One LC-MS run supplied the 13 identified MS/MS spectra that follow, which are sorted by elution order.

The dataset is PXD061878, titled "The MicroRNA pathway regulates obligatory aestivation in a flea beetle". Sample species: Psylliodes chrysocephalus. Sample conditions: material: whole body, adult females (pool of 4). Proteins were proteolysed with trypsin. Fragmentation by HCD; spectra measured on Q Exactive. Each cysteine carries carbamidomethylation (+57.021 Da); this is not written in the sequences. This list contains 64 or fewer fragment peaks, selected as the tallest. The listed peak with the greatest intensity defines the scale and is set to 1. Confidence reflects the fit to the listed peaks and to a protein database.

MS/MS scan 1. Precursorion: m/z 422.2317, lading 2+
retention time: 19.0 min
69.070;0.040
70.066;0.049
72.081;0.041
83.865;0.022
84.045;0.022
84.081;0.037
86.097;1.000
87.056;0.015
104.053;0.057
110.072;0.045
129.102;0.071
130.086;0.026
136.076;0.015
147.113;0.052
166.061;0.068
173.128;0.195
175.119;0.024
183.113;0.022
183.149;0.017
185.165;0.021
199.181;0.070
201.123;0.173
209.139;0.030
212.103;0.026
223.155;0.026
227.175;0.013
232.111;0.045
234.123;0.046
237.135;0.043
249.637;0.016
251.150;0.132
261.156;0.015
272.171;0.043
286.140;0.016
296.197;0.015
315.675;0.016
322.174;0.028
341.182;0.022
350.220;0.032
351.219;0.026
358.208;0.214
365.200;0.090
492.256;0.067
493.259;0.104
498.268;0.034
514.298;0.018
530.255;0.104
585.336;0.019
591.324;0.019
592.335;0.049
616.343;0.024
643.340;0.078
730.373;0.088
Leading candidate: ISIGDPNK - 99%
Chemical formula: C36H62N10O13
Protein: PDZ domain-containing protein (PSYICH_LOCUS9258, A0A9P0GFR4)
Peak labels:
ion	m/z
imm(P)	70.066
imm(K-NH3)	84.081
imm(L/I)	86.097
imm(N)	87.056
y(1)-H2O	129.102
y(1)-NH3	130.086
y(1)	147.113
a(2)	173.128
b(2)-H2O	183.113
b(2)	201.123
internal PN	212.103
y(2)	261.156
internal IGD	286.140
b(3)-H2O	296.197
y(6)++	322.174
y(3)-NH3	341.182
y(3)	358.208
y(5)	530.255
y(6)	643.340
y(7)	730.373

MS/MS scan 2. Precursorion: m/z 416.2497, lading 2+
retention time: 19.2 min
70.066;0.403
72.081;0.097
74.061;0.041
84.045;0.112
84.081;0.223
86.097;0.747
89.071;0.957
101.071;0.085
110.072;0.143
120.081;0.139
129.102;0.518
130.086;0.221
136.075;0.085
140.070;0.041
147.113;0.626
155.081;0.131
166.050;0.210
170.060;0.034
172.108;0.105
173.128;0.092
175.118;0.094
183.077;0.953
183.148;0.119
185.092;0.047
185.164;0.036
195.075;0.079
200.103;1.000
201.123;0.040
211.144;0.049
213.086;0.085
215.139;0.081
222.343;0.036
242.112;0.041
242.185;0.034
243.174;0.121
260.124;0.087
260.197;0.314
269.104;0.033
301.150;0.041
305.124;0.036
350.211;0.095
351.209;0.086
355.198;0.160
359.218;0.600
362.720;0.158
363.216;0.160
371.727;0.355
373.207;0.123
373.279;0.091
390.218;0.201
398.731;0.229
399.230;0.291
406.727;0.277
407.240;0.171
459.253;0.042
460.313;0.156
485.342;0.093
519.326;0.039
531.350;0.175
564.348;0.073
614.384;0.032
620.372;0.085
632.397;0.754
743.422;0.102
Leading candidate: AQTASLLK - 99%
Chemical formula: C36H66N10O12
Protein: Uncharacterized protein (PSYICH_LOCUS8518, A0A9P0GG61)
Peak labels:
ion	m/z
imm(T)	74.061
imm(Q-NH3)	84.045
imm(K-NH3)	84.081
imm(L/I)	86.097
imm(Q)	101.071
y(1)-H2O	129.102
y(1)-NH3	130.086
y(1)	147.113
a(2)	172.108
internal SL-CO	173.128
b(2)-NH3	183.077
b(2)	200.103
internal SL	201.123
internal TAS-H2O	242.112
y(2)-H2O	242.185
internal TAS	260.124
y(2)	260.197
b(3)	301.150
y(7)-H2O++	371.727
internal TASL	373.207
y(3)	373.279
y(4)	460.313
y(5)	531.350
y(6)-H2O	614.384
y(6)	632.397
y(7)-NH3	743.422

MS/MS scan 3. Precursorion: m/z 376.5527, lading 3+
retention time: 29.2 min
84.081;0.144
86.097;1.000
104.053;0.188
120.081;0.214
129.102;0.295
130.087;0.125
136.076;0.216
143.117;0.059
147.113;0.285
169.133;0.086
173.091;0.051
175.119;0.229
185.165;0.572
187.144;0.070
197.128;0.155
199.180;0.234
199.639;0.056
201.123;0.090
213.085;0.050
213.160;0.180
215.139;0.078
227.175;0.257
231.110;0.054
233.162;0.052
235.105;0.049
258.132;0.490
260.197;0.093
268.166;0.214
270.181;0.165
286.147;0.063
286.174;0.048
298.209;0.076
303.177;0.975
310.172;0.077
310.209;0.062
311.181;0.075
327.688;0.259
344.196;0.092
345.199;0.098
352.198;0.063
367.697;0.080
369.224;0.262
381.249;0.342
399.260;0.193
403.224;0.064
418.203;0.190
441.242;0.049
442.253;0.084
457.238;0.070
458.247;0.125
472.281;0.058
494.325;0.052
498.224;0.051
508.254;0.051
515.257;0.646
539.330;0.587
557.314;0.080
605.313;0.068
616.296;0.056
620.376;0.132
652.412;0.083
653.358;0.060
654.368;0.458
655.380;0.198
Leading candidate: ILATITPDQR - 99%
Chemical formula: C49H86N14O16
Protein: Uncharacterized protein (PSYICH_LOCUS665, A0A9P0CKB1)
Peak labels:
ion	m/z
imm(L/I)	86.097
internal AT	173.091
y(1)	175.119
internal TI-CO	187.144
internal TI-H2O	197.128
a(2)	199.180
internal PD	213.085
internal TI	215.139
b(2)	227.175
y(4)++	258.132
internal LAT-H2O	268.166
y(2)-NH3	286.147
internal LAT	286.174
b(3)	298.209
y(2)	303.177
b(4)-H2O	381.249
b(4)	399.260
y(3)	418.203
y(4)	515.257

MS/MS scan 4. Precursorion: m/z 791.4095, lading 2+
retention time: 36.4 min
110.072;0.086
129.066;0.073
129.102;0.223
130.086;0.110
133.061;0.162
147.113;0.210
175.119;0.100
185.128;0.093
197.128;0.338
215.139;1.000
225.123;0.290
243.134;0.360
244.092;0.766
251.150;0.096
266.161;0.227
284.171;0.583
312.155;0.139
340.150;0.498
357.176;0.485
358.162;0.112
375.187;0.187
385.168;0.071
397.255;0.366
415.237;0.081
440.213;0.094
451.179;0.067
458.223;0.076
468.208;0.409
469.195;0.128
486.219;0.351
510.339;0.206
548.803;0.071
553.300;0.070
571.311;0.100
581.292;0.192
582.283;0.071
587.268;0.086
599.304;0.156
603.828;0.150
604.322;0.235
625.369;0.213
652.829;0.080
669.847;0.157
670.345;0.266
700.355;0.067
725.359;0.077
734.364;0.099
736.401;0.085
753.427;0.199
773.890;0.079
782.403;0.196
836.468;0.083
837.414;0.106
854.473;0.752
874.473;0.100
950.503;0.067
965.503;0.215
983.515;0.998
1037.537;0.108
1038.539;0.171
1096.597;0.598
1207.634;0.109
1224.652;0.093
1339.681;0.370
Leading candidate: EIDQLETQDILHK - 99%
Chemical formula: C68H112N18O25
Protein: Uncharacterized protein (PSYICH_LOCUS12801, A0A9P0CYG8)
Peak labels:
ion	m/z
imm(H)	110.072
y(1)-H2O	129.102
y(1)-NH3	130.086
y(1)	147.113
a(2)	215.139
b(2)-H2O	225.123
b(2)	243.134
internal DQ	244.092
internal LH	251.150
y(2)-H2O	266.161
y(2)	284.171
b(3)-H2O	340.150
internal IDQ	357.176
b(3)	358.162
y(3)	397.255
a(4)	458.223
b(4)-H2O	468.208
b(4)-NH3	469.195
b(4)	486.219
y(4)	510.339
y(9)++	548.803
a(5)	571.311
b(5)-H2O	581.292
b(5)	599.304
y(10)-H2O++	603.828
y(10)-NH3++	604.322
y(5)	625.369
y(11)++	670.345
y(6)-NH3	736.401
y(6)	753.427
p-H2O++	782.403
y(7)-H2O	836.468
y(7)	854.473
y(8)-H2O	965.503
y(8)	983.515
y(9)	1096.597
y(10)-NH3	1207.634
y(10)	1224.652
y(11)	1339.681

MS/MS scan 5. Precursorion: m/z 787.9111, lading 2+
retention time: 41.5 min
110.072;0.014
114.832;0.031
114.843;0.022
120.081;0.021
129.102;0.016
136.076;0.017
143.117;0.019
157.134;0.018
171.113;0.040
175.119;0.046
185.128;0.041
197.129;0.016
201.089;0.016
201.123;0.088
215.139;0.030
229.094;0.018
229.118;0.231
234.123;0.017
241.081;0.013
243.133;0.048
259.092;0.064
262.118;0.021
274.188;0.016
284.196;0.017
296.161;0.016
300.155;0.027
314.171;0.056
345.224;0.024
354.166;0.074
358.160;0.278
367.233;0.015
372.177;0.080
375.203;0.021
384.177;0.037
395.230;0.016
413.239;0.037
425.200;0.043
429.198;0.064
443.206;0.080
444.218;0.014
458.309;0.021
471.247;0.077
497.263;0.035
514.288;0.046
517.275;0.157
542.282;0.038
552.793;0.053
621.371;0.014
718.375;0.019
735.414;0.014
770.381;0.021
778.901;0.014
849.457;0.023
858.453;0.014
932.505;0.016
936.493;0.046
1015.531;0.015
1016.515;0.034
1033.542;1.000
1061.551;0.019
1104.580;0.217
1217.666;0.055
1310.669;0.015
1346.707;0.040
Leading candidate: VEELAPSNNYLAVR - 99%
Chemical formula: C69H111N19O23
Protein: Papilin (PSYICH_LOCUS11658, A0A9P0D704)
Peak labels:
ion	m/z
imm(Y)	136.076
internal AV-CO	143.117
internal LA-CO	157.134
internal AV	171.113
y(1)	175.119
internal LA	185.128
a(2)	201.123
internal EL-CO	215.139
internal NN	229.094
b(2)	229.118
internal EE-H2O	241.081
internal EL	243.133
internal EE	259.092
y(2)	274.188
internal LAV	284.196
internal ELA-H2O	296.161
internal ELA	314.171
y(3)	345.224
internal EEL-H2O	354.166
b(3)	358.160
internal EEL	372.177
y(4)	458.309
b(4)	471.247
a(5)	514.288
y(9)++	517.275
b(5)	542.282
y(10)++	552.793
y(5)	621.371
y(6)	735.414
p-H2O++	778.901
y(7)	849.457
y(8)	936.493
y(9)-H2O	1015.531
y(9)-NH3	1016.515
y(9)	1033.542
y(10)	1104.580
y(11)	1217.666
y(12)	1346.707

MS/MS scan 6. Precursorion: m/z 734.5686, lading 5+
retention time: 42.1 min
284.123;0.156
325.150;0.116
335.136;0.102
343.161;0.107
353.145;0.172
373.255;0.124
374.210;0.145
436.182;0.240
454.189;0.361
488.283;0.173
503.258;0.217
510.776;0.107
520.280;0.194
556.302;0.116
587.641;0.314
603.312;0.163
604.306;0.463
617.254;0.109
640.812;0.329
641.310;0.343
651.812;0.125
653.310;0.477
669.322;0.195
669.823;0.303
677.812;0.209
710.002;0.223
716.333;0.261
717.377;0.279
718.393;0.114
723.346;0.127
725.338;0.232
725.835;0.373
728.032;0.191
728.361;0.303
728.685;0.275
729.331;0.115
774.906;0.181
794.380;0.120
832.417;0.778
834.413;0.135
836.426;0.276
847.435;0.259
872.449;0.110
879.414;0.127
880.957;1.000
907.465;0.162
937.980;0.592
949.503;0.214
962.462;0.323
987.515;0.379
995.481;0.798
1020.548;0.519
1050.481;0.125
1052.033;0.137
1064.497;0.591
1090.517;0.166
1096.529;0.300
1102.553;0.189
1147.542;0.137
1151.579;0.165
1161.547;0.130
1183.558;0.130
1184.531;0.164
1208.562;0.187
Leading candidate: IINTHQELAMEGQTEVNPDEQVNHHFVALVQK - 90%
Chemical formula: C159H250N46O52S
Protein: Ubiquitin carboxyl-terminal hydrolase (PSYICH_LOCUS13794, A0A9P0GJK8)
Peak labels:
ion	m/z
internal EVN-H2O	325.150
internal EVN	343.161
b(9)++	510.776
y(15)+++	587.641
b(11)++	640.812
b(11)++ 13C	641.310
b(12)++	669.322
b(12)++ 13C	669.823
y(13)++	774.906
y(14)++	832.417
b(7)	836.426
y(15)-NH3++	872.449
y(15)++	880.957
y(16)++	937.980
b(8)	949.503
y(17)++	987.515
b(9)	1020.548
y(18)++	1052.033
y(19)++	1102.553
b(10)	1151.579

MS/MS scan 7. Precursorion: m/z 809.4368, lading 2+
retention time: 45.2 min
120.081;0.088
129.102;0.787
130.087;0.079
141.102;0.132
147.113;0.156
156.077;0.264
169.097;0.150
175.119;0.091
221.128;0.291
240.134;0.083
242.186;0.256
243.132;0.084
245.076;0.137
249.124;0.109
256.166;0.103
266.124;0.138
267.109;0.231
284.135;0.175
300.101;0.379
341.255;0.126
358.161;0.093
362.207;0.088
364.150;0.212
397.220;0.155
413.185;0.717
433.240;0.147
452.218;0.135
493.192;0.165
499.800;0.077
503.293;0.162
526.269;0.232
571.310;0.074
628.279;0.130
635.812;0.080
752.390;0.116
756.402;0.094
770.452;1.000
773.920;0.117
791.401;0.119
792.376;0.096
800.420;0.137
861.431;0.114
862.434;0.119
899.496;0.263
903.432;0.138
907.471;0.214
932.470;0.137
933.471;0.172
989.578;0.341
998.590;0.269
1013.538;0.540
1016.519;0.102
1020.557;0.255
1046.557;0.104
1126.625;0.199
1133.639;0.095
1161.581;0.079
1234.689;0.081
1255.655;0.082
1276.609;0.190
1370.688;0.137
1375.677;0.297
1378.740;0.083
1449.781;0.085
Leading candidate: APAGSTILSVDTSSALK - 90%
Chemical formula: C69H120N18O26
Protein: Indole-3-acetaldehyde oxidase (PSYICH_LOCUS11867, A0A9P0GDF5)
Peak labels:
ion	m/z
y(1)-H2O	129.102
y(1)-NH3	130.087
a(2)	141.102
y(1)	147.113
b(2)	169.097
b(3)	240.134
y(2)-H2O	242.186
y(16)++	773.920
y(9)	907.471
y(10)	1020.557
y(11)	1133.639
y(12)	1234.689
y(14)	1378.740
y(15)	1449.781
Probable co-eluting peptide: TFDELNEPAVSAAVR/2 at m/z 809.90, with y(1) 175.119, b(2) 249.124, b(3) 364.150, b(4) 493.192, y(5) 503.293, y(8) 770.452, y(9) 899.496, y(10) 1013.538, y(11) 1126.625, y(13) 1370.688

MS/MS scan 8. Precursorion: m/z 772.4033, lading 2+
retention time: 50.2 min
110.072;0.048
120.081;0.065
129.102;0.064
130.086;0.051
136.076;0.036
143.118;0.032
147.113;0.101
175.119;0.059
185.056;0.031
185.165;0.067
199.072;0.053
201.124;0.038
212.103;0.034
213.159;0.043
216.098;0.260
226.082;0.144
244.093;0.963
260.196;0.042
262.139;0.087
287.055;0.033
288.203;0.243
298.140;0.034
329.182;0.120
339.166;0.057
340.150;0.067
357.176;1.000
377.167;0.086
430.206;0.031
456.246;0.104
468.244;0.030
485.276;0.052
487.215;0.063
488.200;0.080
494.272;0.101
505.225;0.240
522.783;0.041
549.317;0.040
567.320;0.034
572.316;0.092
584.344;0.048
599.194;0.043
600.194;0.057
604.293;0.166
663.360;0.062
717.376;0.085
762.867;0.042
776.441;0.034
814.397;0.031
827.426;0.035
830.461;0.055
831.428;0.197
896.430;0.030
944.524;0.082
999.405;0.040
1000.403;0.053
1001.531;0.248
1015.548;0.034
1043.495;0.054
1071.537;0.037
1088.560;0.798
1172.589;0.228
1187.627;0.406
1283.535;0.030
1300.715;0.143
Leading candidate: NELVSGLNLVQDDK - 99%
Chemical formula: C65H110N18O25
Protein: Serpin domain-containing protein (PSYICH_LOCUS5974, A0A9P0CSX8)
Peak labels:
ion	m/z
y(1)-H2O	129.102
y(1)-NH3	130.086
y(1)	147.113
internal LV-CO	185.165
internal LV	213.159
a(2)	216.098
b(2)-H2O	226.082
b(2)	244.093
y(2)	262.139
a(3)	329.182
b(3)-H2O	339.166
b(3)-NH3	340.150
b(3)	357.176
y(3)	377.167
b(4)	456.246
y(4)-H2O	487.215
y(4)-NH3	488.200
y(4)	505.225
y(5)	604.293
y(6)	717.376
y(7)-NH3	814.397
b(8)	827.426
y(7)	831.428
y(9)	1001.531
y(10)-NH3	1071.537
y(10)	1088.560
y(11)	1187.627
y(12)	1300.715

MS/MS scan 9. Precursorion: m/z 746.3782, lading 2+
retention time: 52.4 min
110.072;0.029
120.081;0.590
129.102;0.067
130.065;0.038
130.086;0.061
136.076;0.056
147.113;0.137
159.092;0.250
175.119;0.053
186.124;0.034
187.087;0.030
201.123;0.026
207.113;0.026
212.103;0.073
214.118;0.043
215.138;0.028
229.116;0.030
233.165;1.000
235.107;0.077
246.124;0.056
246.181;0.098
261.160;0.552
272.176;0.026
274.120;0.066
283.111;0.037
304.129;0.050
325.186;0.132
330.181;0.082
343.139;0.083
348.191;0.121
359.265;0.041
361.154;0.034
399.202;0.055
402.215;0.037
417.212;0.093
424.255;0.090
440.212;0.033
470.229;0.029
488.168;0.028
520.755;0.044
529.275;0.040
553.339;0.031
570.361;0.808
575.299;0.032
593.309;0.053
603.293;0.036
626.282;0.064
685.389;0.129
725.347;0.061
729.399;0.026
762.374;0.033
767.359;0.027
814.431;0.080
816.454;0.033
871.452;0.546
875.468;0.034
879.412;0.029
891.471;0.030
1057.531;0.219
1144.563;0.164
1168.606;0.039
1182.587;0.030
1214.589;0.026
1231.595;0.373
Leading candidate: LFSSWGEDPNLVK - 99%
Chemical formula: C69H102N16O21
Peak labels:
ion	m/z
imm(F)	120.081
y(1)-H2O	129.102
y(1)-NH3	130.086
y(1)	147.113
imm(W)	159.092
internal FS-CO	207.113
internal PN	212.103
a(2)	233.165
internal FS	235.107
internal SW-CO	246.124
y(2)	246.181
b(2)	261.160
internal SW	274.120
internal PNL	325.186
b(3)-H2O	330.181
b(3)	348.191
y(3)	359.265
y(7)-NH3++	399.202
b(4)-H2O	417.212
internal PNLV	424.255
internal DPNL	440.212
y(9)-NH3++	520.755
y(5)-NH3	553.339
y(5)	570.361
b(5)-H2O	603.293
y(6)	685.389
y(7)	814.431
y(8)	871.452
y(9)	1057.531
y(10)	1144.563
y(11)	1231.595

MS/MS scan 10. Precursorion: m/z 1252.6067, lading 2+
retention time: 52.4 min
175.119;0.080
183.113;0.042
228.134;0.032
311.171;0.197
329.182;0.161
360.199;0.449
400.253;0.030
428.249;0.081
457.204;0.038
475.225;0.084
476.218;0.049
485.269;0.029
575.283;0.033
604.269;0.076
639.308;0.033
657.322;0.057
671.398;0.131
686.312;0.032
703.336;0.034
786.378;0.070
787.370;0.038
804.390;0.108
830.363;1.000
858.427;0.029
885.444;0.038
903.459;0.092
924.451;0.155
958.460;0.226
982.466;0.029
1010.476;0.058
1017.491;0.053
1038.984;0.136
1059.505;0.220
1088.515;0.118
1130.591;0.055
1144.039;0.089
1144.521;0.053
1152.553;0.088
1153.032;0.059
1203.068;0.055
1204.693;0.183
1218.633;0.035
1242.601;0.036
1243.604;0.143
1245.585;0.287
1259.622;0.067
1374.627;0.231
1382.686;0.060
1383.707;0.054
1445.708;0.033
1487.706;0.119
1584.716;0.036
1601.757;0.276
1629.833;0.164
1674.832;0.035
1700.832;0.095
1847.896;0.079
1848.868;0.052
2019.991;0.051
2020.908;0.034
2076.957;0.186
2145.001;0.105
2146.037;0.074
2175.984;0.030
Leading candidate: VTQVGGDFVNLEWTKPEEDGGAR - 99%
Chemical formula: C109H166N30O38
Protein: non-specific serine/threonine protein kinase (PSYICH_LOCUS4557, A0A9P0CR31)
Peak labels:
ion	m/z
y(1)	175.119
b(2)-H2O	183.113
internal QV	228.134
b(3)-H2O	311.171
b(3)	329.182
y(4)	360.199
a(4)	400.253
b(4)	428.249
y(5)	475.225
b(5)	485.269
y(6)	604.269
b(7)-H2O	639.308
b(7)	657.322
b(8)-H2O	786.378
b(8)-NH3	787.370
b(8)	804.390
y(8)	830.363
b(9)-H2O	885.444
b(9)	903.459
y(16)++	924.451
y(9)	958.460
y(18)++	1010.476
b(10)	1017.491
y(19)++	1038.984
y(10)	1059.505
y(20)++	1088.515
b(11)	1130.591
y(21)-NH3++	1144.039
y(21)++	1152.553
y(22)++	1203.068
b(12)-NH3	1242.601
p-H2O++	1243.604
y(11)	1245.585
b(12)	1259.622
y(12)	1374.627
b(13)	1445.708
y(13)	1487.706
y(14)-NH3	1584.716
y(14)	1601.757
b(15)	1674.832
y(15)	1700.832
y(16)	1847.896
y(19)	2076.957
b(19)	2145.001

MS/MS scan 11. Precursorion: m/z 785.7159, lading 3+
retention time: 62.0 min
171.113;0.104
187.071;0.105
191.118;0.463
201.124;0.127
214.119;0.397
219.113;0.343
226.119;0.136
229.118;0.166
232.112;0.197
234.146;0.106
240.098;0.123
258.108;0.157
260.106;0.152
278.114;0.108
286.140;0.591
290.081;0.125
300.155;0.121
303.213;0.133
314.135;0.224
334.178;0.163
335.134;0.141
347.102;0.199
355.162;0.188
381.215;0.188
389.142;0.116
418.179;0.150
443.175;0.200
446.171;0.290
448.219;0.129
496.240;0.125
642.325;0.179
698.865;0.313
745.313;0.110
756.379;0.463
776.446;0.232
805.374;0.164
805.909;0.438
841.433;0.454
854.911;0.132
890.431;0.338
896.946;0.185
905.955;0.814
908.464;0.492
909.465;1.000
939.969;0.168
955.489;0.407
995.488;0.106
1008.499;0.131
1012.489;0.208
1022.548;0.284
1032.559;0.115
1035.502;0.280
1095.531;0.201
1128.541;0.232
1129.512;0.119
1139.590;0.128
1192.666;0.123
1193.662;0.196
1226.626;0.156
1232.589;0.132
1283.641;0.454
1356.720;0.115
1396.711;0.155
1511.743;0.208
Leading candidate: VGECVEAVDLGSDTFCSLIRK - 99%
Chemical formula: C99H163N27O35S2
Protein: Uncharacterized protein (PSYICH_LOCUS2983, A0A9P0CMK9)
Peak labels:
ion	m/z
internal AV	171.113
internal GE	187.071
internal SL	201.124
internal VE	229.118
internal CV-CO	232.112
internal CV	260.106
b(3)	286.140
internal EC	290.081
internal VEA	300.155
y(2)	303.213
internal GEC	347.102
a(4)	418.179
b(4)	446.171
y(11)++	642.325
y(12)++	698.865
b(7)	745.313
y(13)++	756.379
y(6)	776.446
y(14)++	805.909
y(15)++	841.433
y(16)-H2O++	896.946
y(16)++	905.955
y(17)++	955.489
y(18)++	1035.502
y(20)++	1128.541
b(11)	1129.512
y(9)	1139.590
y(10)	1226.626
y(11)	1283.641
y(12)	1396.711
y(13)	1511.743

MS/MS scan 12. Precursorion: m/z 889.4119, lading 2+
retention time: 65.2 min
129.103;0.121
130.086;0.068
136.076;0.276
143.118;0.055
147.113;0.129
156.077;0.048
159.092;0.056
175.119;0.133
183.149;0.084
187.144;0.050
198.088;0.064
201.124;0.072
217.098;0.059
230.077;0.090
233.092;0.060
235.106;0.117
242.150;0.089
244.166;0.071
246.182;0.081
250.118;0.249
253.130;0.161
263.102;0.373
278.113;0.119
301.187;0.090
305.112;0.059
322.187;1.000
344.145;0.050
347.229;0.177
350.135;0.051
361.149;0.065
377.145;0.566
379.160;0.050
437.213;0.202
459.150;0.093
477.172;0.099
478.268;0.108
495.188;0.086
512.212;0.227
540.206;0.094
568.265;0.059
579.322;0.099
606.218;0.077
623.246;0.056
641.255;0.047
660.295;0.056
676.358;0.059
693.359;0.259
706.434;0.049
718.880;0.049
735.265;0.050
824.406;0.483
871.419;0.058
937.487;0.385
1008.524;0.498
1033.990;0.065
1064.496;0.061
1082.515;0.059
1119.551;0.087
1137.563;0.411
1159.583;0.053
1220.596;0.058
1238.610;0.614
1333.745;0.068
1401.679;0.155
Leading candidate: FDNYTEALMNTMTVK - 99%
Chemical formula: C77H120N18O26S2
Protein: Enoyl-[acyl-carrier-protein] reductase, mitochondrial (PSYICH_LOCUS9753, A0A9P0CZT5)
Peak labels:
ion	m/z
y(1)-H2O	129.103
y(1)-NH3	130.086
imm(Y)	136.076
y(1)	147.113
internal TV	201.124
internal DN	230.077
a(2)	235.106
y(2)	246.182
internal NY-CO	250.118
b(2)	263.102
internal NY	278.113
y(3)	347.229
internal NYT-H2O	361.149
b(3)	377.145
internal NYT	379.160
y(4)	478.268
a(4)	512.212
b(4)	540.206
y(5)	579.322
b(5)-H2O	623.246
b(5)	641.255
y(6)	693.359
y(7)	824.406
y(8)	937.487
y(9)	1008.524
y(10)-H2O	1119.551
y(10)	1137.563
y(11)-H2O	1220.596
y(11)	1238.610
y(12)	1401.679

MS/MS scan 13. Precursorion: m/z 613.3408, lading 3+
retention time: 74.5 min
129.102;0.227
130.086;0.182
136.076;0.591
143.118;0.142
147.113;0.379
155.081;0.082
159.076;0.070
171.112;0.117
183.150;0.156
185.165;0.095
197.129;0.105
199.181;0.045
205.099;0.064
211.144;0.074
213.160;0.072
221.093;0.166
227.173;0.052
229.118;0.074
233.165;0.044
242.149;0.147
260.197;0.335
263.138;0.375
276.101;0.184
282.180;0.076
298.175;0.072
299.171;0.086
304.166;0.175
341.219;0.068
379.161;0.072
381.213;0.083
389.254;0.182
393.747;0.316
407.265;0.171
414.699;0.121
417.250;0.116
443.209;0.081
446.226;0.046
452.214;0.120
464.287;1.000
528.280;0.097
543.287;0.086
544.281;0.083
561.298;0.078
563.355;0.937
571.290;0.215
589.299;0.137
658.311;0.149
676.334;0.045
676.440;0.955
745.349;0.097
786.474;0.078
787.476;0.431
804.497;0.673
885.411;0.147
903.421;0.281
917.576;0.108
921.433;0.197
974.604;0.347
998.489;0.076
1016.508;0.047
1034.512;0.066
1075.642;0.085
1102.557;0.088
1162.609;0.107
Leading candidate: YGTGPLSSTGLQLVGFIK - 99%
Chemical formula: C85H136N20O25
Protein: Glucose-methanol-choline oxidoreductase N-terminal domain-containing protein (PSYICH_LOCUS8376, A0A9P0CWK8)
Peak labels:
ion	m/z
y(1)-H2O	129.102
y(1)-NH3	130.086
imm(Y)	136.076
internal GL-CO	143.118
y(1)	147.113
internal GP	155.081
internal GT	159.076
internal GL	171.112
internal PL-CO	183.150
internal LV-CO	185.165
internal GF	205.099
internal PL	211.144
internal LV	213.160
b(2)	221.093
internal LQ	242.149
y(2)	260.197
y(5)++	282.180
internal PLS	298.175
internal GLQ	299.171
internal VGF	304.166
internal QLV	341.219
b(4)	379.161
y(3)-H2O	389.254
y(3)	407.265
internal LVGF	417.250
y(4)	464.287
y(5)	563.355
b(6)-H2O	571.290
b(6)	589.299
b(7)	676.334
y(6)	676.440
b(8)-H2O	745.349
y(7)-NH3	787.476
y(7)	804.497
b(10)-H2O	903.421
y(8)	917.576
b(10)	921.433
y(9)	974.604
b(11)-H2O	1016.508
b(11)	1034.512
y(10)	1075.642